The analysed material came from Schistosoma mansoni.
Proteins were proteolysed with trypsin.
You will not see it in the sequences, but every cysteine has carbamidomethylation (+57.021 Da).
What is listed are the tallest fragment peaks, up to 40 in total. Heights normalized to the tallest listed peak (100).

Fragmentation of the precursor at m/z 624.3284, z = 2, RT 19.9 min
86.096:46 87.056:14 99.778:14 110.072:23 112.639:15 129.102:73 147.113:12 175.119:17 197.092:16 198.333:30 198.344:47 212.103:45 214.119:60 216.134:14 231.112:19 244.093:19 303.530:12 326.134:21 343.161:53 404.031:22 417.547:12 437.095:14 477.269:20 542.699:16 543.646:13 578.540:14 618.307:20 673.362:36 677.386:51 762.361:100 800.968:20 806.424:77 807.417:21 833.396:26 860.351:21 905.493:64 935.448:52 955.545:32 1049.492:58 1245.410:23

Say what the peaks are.
87.056	imm N
129.102	y1-18
147.113	y1
197.092	b2-17
214.119	b2
326.134	b3-17
343.161	b3
477.269	y4
677.386	y6
806.424	y7
905.493	y8

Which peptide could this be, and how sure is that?
1. VNEVETVSKDK (high)